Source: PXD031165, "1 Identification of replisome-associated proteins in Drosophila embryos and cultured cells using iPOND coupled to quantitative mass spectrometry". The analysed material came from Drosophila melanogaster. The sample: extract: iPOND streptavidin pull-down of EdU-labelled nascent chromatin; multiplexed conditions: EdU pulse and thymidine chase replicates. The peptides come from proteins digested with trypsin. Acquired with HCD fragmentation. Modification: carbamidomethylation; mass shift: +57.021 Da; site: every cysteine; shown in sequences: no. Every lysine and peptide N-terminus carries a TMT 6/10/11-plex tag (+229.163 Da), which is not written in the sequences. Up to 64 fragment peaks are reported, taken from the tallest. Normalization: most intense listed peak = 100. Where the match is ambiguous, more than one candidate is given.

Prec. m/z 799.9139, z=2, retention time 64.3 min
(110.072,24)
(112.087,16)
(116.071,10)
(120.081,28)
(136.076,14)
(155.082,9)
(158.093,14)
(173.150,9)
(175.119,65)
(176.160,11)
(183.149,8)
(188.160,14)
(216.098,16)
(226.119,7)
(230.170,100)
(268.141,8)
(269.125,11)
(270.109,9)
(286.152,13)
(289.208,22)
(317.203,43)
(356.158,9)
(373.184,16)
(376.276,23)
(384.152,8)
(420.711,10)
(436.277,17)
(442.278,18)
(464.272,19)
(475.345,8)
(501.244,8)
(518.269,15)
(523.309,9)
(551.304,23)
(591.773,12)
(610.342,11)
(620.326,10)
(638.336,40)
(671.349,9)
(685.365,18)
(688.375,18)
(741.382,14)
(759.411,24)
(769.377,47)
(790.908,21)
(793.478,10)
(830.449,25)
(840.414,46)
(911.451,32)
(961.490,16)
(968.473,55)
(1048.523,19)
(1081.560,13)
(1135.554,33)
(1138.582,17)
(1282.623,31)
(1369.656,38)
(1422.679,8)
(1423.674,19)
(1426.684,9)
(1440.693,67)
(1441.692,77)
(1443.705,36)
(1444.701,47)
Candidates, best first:
1. SFSSMAAGLGASQR: confident, 99%
Theoretical neutral mass: 1597.8085 Da
Intensity explained: 62%
Taxon: Drosophila melanogaster
Ions assigned:
(110.072,24) (unassigned)
(112.087,16) (imm(R-NH3))
(116.071,10) (unassigned)
(120.081,28) (imm(F))
(136.076,14) (unassigned)
(155.082,9) (unassigned)
(158.093,14) (y1-NH3)
(173.150,9) (unassigned)
(175.119,65) (y1)
(176.160,11) (unassigned)
(183.149,8) (unassigned)
(188.160,14) (unassigned)
(216.098,16) (int. SQ)
(226.119,7) (unassigned)
(230.170,100) (tag ion)
(268.141,8) (unassigned)
(269.125,11) (unassigned)
(270.109,9) (unassigned)
(286.152,13) (y2-NH3)
(289.208,22) (a1)
(317.203,43) (b1)
(356.158,9) (unassigned)
(373.184,16) (y3-NH3)
(376.276,23) (unassigned)
(384.152,8) (unassigned)
(420.711,10) (unassigned)
(436.277,17) (a2)
(442.278,18) (unassigned)
(464.272,19) (b2)
(475.345,8) (unassigned)
(501.244,8) (y5-NH3)
(518.269,15) (y5)
(523.309,9) (a3)
(551.304,23) (b3)
(591.773,12) (unassigned)
(610.342,11) (a4)
(620.326,10) (b4-H2O)
(638.336,40) (b4)
(671.349,9) (y7-NH3)
(685.365,18) (unassigned)
(688.375,18) (y7)
(741.382,14) (a5)
(759.411,24) (y8)
(769.377,47) (b5)
(790.908,21) (parent-H2O^2+)
(793.478,10) (unassigned)
(830.449,25) (y9)
(840.414,46) (b6)
(911.451,32) (b7)
(961.490,16) (y10)
(968.473,55) (b8)
(1048.523,19) (y11)
(1081.560,13) (b9)
(1135.554,33) (y12)
(1138.582,17) (b10)
(1282.623,31) (y13)
(1369.656,38) (unassigned)
(1422.679,8) (unassigned)
(1423.674,19) (unassigned)
(1426.684,9) (unassigned)
(1440.693,67) (unassigned)
(1441.692,77) (unassigned)
(1443.705,36) (unassigned)
(1444.701,47) (unassigned)